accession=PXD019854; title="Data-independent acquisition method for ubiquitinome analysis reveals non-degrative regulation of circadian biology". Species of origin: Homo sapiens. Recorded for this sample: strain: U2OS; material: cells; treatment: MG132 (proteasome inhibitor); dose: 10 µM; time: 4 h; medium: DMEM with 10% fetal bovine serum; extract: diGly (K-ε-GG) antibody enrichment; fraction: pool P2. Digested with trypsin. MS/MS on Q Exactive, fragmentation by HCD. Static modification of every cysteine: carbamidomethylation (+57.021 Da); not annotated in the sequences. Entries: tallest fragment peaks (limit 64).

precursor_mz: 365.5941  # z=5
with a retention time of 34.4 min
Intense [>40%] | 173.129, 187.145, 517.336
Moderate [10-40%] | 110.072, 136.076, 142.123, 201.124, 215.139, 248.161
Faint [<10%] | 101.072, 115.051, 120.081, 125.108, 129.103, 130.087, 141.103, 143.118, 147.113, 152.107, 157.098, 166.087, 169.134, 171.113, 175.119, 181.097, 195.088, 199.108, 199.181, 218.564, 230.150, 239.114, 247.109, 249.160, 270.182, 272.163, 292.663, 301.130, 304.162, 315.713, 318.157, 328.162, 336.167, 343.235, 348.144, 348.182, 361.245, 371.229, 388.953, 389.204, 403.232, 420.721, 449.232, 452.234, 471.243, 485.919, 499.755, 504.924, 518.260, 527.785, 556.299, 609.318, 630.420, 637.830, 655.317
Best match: LTPTHYLTK(gg)HDVER
Probability: 99%
Could also be: none found
Mods: a diglycine remnant of ubiquitin on K9
Formula: C80H126N24O25
Calculated mass: 1822.9326 Da
Mass error: +0.8 ppm
Intensity explained: 45%
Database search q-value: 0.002
From protein: Dolichyl-diphosphooligosaccharide--protein glycosyltransferase subunit 2 (RPN2, P04844)
Position in protein: 23-36
Annotation: 110.07: imm(H); 136.08: imm(Y); 171.11: internal TP-CO; 175.12: y(1); 181.10: internal TP-H2O; 187.15: a(2); 199.11: internal TP; 215.14: b(2); 239.11: internal TH; 301.13: internal HY; 304.16: y(2); 318.16: internal PTH-H2O; 328.16: y(5)++; 336.17: internal PTH; 348.18: b(6)-H2O++; 403.23: y(3); 449.23: y(6)++; 471.24: y(10)+++; 499.76: y(7)++; 504.92: y(11)+++; 518.26: y(4); 556.30: y(8)++; 637.83: y(9)++; 655.32: y(5)